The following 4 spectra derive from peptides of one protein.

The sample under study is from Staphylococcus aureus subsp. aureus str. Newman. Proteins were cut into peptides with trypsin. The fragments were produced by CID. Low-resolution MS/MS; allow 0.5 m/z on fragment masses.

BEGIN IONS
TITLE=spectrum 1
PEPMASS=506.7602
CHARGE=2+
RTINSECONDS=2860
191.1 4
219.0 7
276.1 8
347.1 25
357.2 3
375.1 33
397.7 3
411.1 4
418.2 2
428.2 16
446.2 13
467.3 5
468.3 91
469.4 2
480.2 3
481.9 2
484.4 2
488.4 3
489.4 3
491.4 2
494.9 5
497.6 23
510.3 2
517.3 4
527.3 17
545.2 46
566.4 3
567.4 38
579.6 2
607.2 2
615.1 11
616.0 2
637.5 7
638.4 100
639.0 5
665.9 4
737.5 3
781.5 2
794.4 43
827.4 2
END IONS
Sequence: SMGVAVPEGR[+10.0083] (firm, 99%)
Explained peaks: [(191.1, "a2"), (219.0, "b2"), (276.1, "b3"), (347.1, "a4"), (357.2, "b4-H2O"), (375.1, "b4"), (428.2, "b5-H2O"), (446.2, "b5"), (468.3, "y4"), (469.4, "y4 M+1"), (497.6, "parent-H2O 2+"), (517.3, "a6"), (527.3, "b6-H2O"), (545.2, "b6"), (567.4, "y5"), (638.4, "y6"), (737.5, "y7"), (794.4, "y8")]

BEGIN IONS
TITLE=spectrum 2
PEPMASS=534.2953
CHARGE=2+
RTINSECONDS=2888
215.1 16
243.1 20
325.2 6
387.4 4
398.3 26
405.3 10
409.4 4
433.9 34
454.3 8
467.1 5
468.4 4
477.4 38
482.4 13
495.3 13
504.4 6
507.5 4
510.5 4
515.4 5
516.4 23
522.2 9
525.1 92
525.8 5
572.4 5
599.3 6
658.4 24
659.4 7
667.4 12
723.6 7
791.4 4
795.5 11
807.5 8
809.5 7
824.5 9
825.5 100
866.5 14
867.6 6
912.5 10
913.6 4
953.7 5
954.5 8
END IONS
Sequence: LEGTNVELGK[+8.0142] (firm, 99%)
Explained peaks: [(215.1, "a2"), (243.1, "b2"), (325.2, "y3"), (454.3, "y4"), (525.1, "parent-H2O 2+"), (667.4, "y6"), (807.5, "y8-H2O"), (825.5, "y8"), (954.5, "y9")]

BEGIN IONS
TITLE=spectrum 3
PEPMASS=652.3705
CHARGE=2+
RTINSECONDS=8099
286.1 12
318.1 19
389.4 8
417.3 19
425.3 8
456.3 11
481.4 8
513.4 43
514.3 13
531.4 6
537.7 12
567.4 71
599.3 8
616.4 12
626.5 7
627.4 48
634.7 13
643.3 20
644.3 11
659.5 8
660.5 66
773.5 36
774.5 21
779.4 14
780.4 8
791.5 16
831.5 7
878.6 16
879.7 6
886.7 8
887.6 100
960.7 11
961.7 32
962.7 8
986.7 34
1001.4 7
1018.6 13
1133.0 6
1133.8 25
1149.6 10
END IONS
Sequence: GIFVNIFGGIMK[+8.0142] (firm, 99%)
Explained peaks: [(286.1, "y2"), (318.1, "b3"), (389.4, "a4"), (417.3, "b4"), (456.3, "y4"), (513.4, "y5"), (531.4, "b5"), (567.4, "y10 2+"), (616.4, "a6"), (626.5, "b6-H2O"), (627.4, "b6-NH3"), (660.5, "y6"), (773.5, "y7"), (791.5, "b7"), (831.5, "b8-NH3"), (887.6, "y8"), (986.7, "y9"), (1018.6, "b10"), (1133.8, "y10"), (1149.6, "b11")]

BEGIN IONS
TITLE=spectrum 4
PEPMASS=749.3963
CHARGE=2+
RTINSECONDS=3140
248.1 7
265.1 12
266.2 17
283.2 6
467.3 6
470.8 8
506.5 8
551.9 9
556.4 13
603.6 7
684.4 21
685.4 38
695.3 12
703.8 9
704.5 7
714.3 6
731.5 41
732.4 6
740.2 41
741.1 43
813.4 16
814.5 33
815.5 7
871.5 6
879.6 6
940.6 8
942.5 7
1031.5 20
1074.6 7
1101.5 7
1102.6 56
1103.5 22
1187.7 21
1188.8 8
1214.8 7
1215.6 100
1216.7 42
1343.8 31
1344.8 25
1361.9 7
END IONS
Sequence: R[+10.0083]LYIEEGC[+57.0215]AIQK[+8.0142] (firm, 99%)
Explained peaks: [(265.1, "y2-H2O"), (266.2, "y2-NH3"), (283.2, "y2"), (467.3, "y4"), (551.9, "b9 2+"), (556.4, "b4"), (684.4, "y6"), (685.4, "b5"), (740.2, "parent-H2O 2+"), (813.4, "y7"), (814.5, "b6"), (815.5, "b6 M+1"), (871.5, "b7"), (942.5, "y8"), (1031.5, "b8"), (1074.6, "a9"), (1102.6, "b9"), (1103.5, "b9 M+1"), (1187.7, "a10"), (1215.6, "b10"), (1216.7, "b10 M+1"), (1343.8, "b11"), (1344.8, "b11 M+1")]

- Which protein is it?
  Succinate--CoA ligase [ADP-forming] subunit beta (sucC, A6QGE5).

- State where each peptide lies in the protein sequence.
  SMGVAVPEGR (14-23), RLYIEEGCAIQK (95-106), GIFVNIFGGIMK (313-324), LEGTNVELGK (349-358).

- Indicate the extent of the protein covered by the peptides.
  Covered residues: 44/388 (11%).